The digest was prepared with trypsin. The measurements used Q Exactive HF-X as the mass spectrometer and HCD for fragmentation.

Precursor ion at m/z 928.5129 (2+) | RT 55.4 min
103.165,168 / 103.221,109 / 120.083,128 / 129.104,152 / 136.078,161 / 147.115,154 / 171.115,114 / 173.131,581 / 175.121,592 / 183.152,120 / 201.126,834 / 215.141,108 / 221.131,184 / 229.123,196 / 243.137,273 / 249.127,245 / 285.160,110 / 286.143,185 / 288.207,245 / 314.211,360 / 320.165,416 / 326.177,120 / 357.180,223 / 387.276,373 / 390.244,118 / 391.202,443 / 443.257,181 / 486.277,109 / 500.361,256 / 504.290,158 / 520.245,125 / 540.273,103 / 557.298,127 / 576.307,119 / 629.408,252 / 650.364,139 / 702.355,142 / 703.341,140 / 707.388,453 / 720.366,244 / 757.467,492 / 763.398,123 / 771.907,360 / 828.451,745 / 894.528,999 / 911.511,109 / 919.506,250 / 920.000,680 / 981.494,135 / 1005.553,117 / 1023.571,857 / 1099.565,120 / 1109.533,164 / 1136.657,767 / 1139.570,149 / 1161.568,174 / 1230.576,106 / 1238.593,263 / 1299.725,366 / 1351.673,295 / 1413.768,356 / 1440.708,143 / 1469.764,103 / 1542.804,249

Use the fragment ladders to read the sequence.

The precursor is at m/z 928.5129, its charge is 2+, and its neutral mass is 1855.011 Da.

The y series is read from the C-terminus and starts from water plus a proton (19.018):
y1 175.121: +156.103 = R
y2 288.207: +113.086 = L/I
y3 387.276: +99.069 = V
y4 500.361: +113.085 = L/I
y5 629.408: +129.047 = E
y6 757.467: +128.059 = Q
y7 894.528: +137.061 = H
y8 1023.571: +129.043 = E
y9 1136.657: +113.086 = L/I
y10 1299.725: +163.068 = Y
y11 1413.768: +114.043 = N
y12 1542.804: +129.036 = E
Going from the last y ion to the whole peptide (MH+): 313.21 = residues not identified by this step

Series: b; read from: N-terminus; start: a proton (1.007):
b2 201.126: +200.119 = a gap consistent with L/I + S, or T + V
b3 314.211: +113.085 = L/I
b4 443.257: +129.046 = E
b5 557.298: +114.041 = N
b6 720.366: +163.068 = Y
b(n) 1099.565: +379.199 = residues not identified by this step

Result: [200.119 Da]LENYLEHQELVLR, incomplete where a mass is shown. L is written for L/I.

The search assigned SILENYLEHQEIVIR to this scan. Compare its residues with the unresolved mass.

SI weighs 200.116, for the gap of 200.119.
The whole peptide comes to 1854.984 Da, against 1855.011 measured.

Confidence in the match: 99%
Fragment ions: 175.121 is y_1, 288.207 is y_2, 387.276 is y_3, 500.361 is y_4, 629.408 is y_5, 757.467 is y_6, 894.528 is y_7, 1023.571 is y_8, 1136.657 is y_9, 1299.725 is y_10, 650.364 is y_10^2+, 1413.768 is y_11, 707.388 is y_11^2+, 1542.804 is y_12, 771.907 is y_12^2+, 828.451 is y_13^2+, 201.126 is b_2, 314.211 is b_3, 443.257 is b_4, 557.298 is b_5, 720.366 is b_6, 1099.565 is b_9, 1005.553 is y_8-H2O, 763.398 is y_12-NH3^2+, 540.273 is b_5-NH3, 702.355 is b_6-H2O, 703.341 is b_6-NH3, 173.131 is a_2, 919.506 is parent-H2O^2+, 920.000 is parent-NH3^2+, 215.141 is LE-CO internal, 243.137 is LE internal, 357.180 is LEN internal, 391.202 is NYL internal, 520.245 is LENY internal, 136.078 is imm Y